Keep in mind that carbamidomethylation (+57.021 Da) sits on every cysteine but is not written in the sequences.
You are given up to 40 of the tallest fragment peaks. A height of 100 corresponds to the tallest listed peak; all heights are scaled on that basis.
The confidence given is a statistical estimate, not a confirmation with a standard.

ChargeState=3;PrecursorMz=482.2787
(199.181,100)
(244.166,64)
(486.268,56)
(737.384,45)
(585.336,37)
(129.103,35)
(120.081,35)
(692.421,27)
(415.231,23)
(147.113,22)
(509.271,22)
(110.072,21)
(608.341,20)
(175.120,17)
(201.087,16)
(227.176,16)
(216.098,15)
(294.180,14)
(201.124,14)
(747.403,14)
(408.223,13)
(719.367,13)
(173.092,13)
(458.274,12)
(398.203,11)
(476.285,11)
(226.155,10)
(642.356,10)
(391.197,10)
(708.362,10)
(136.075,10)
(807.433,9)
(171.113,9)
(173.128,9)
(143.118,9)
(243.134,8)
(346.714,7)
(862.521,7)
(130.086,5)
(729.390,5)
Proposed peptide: KFLSPSSLVAGNPK [confident, 99%]
Modified residues: none
Elemental formula: C66H109N17O19
Calculated monoisotopic mass: 1443.8086 Da
Mass error: +3.9 ppm
Share of listed intensity explained: 43%
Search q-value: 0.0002
From protein: Fimbrin (fim, Q7RVP7)
Species: Neurospora crassa
Order not shown by the fragments: K1-S4, P5-S7, G11-N12
Fragment annotation:
(199.181,100) <none>
(244.166,64) <y2>
(486.268,56) <y5>
(737.384,45) <none>
(585.336,37) <y6>
(129.103,35) <y1-H2O>
(120.081,35) <imm(F)>
(692.421,27) <none>
(415.231,23) <y4>
(147.113,22) <y1>
(509.271,22) <none>
(110.072,21) <none>
(608.341,20) <none>
(175.120,17) <none>
(201.087,16) <none>
(227.176,16) <none>
(216.098,15) <none>
(294.180,14) <none>
(201.124,14) <none>
(747.403,14) <b7>
(408.223,13) <none>
(719.367,13) <none>
(173.092,13) <none>
(458.274,12) <b4-H2O>
(398.203,11) <y4-NH3>
(476.285,11) <b4>
(226.155,10) <y2-H2O>
(642.356,10) <b6-H2O>
(391.197,10) <none>
(708.362,10) <none>
(136.075,10) <none>
(807.433,9) <none>
(171.113,9) <none>
(173.128,9) <none>
(143.118,9) <none>
(243.134,8) <none>
(346.714,7) <none>
(862.521,7) <none>
(130.086,5) <y1-NH3>
(729.390,5) <b7-H2O>

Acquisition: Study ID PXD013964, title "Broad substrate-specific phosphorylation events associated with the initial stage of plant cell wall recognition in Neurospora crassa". Material from Neurospora crassa was analysed. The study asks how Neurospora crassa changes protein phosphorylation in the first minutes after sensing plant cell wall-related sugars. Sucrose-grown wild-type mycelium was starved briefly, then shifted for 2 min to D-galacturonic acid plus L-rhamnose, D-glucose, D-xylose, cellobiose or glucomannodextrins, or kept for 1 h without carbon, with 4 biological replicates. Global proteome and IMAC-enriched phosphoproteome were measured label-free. The sample: strain: FGSC 2489; genotype: wild type; medium: Vogel's salts, pre-grown on 2% sucrose; treatment: D-galacturonic acid + L-rhamnose; dose: 1 mM each; time: 2 minute. The sample was digested using trypsin. The experiment used Q Exactive as its mass spectrometer.